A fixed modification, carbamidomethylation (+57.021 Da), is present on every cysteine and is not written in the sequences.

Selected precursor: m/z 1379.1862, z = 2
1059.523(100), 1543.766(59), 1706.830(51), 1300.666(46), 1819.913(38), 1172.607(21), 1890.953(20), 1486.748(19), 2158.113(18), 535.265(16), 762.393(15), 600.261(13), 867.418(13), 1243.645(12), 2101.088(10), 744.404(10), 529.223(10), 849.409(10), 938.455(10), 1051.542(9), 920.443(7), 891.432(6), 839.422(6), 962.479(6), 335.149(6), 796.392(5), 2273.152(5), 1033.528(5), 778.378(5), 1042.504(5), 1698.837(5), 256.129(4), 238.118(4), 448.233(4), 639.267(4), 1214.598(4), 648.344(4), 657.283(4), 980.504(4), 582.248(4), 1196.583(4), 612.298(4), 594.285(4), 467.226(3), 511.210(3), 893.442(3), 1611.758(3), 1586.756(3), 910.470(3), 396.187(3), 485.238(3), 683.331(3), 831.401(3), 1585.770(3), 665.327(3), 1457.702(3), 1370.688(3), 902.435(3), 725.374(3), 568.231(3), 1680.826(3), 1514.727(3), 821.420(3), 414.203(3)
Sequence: APSAGTDGPLALYGWGALPAENISLCR
Est. probability: 99%
PTMs: only the fixed ones | Elemental formula: C122H189N33O38S | Monoisotopic mass: 2756.3592 Da | Precursor error: -0.5 ppm | Intensity explained: 89% | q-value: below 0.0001 | Protein's organism: Mus musculus
Peaks accounted for:
1059.523(100) y9, 1543.766(59) y14, 1706.830(51) y15, 1300.666(46) y12, 1819.913(38) y16, 1172.607(21) y10, 1890.953(20) y17, 1486.748(19) y13, 2158.113(18) y20, 535.265(16) y4, 762.393(15) y6, 600.261(13) b7, 867.418(13) b10, 1243.645(12) y11, 2101.088(10) y19, 744.404(10) ?, 529.223(10) int(PSAGTD), 849.409(10) b10-H2O, 938.455(10) b11, 1051.542(9) b12, 920.443(7) b11-H2O, 891.432(6) y7, 839.422(6) a10, 962.479(6) y8, 335.149(6) y2, 796.392(5) ?, 2273.152(5) y21, 1033.528(5) b12-H2O, 778.378(5) ?, 1042.504(5) y9-NH3, 1698.837(5) b18, 256.129(4) b3, 238.118(4) b3-H2O, 448.233(4) y3, 639.267(4) b8-H2O, 1214.598(4) b13, 648.344(4) y5, 657.283(4) b8, 980.504(4) ?, 582.248(4) b7-H2O, 1196.583(4) b13-H2O, 612.298(4) int(PAENIS), 594.285(4) ?, 467.226(3) b6-H2O, 511.210(3) ?, 893.442(3) ?, 1611.758(3) ?, 1586.756(3) ?, 910.470(3) ?, 396.187(3) ?, 485.238(3) b6, 683.331(3) ?, 831.401(3) ?, 1585.770(3) b17, 665.327(3) ?, 1457.702(3) b15, 1370.688(3) ?, 902.435(3) ?, 725.374(3) ?, 568.231(3) ?, 1680.826(3) b18-H2O, 1514.727(3) b16, 821.420(3) ?, 414.203(3) ?

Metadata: The sample was taken from Mus musculus. The protein sample was treated with trypsin for digestion. Measured on Q Exactive Plus (HCD).